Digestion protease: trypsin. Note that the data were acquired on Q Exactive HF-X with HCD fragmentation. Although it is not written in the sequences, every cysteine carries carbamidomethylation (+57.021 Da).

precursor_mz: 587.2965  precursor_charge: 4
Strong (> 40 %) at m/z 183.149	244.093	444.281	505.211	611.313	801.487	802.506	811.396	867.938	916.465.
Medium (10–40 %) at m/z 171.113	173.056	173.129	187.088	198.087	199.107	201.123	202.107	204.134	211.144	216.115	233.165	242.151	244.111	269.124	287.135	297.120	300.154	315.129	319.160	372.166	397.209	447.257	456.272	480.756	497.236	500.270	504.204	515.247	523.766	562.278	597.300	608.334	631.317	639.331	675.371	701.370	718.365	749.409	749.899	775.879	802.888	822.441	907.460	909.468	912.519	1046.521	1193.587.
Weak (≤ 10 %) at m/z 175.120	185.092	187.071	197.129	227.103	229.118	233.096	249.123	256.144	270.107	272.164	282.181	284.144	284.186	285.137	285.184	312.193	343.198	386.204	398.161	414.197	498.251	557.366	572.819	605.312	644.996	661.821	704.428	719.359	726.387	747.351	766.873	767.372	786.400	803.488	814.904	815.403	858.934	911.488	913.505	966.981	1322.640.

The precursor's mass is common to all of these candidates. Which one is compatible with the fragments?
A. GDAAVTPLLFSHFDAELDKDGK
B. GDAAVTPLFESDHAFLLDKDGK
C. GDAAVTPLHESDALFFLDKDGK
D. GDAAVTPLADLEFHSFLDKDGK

D, namely GDAAVTPLADLEFHSFLDKDGK.

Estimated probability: 99%
Matched peaks:
y2 204.134
y3 319.160
y4 447.257
y5 562.278
y6 675.371
y7 822.441
y8 909.468
y9 1046.521
y9++ 523.766
y10 1193.587
y10++ 597.300
y11 1322.640
y11++ 661.821
y12++ 718.365
y13++ 775.879
y14++ 811.396
y15++ 867.938
y16++ 916.465
y16+++ 611.313
y17++ 966.981
y17+++ 644.996
b2 173.056
b3 244.093
b4 315.129
b5 414.197
b6 515.247
b14++ 719.359
y13-H2O++ 766.873
y13-NH3++ 767.372
y14-NH3++ 802.888
y15-H2O++ 858.934
y16-H2O++ 907.460
b4-H2O 297.120
b6-H2O 497.236
a4 287.135
a5 386.204
int AV 171.113
int VT-CO 173.129
int PL-CO 183.149
int DA 187.071
int TP 199.107
int VT 201.123
int PL 211.144
int DL 229.118
int AAV 242.151
int PLA 282.181
int FH 285.137
int LAD 300.154
int TPL 312.193
int AAVT 343.198
int PLAD 397.209
int PLADLE 639.331
Probably co-isolated: GWQPFLPLSK [z=2] - b3 372.166, y4 444.281, y5 557.366, y7 801.487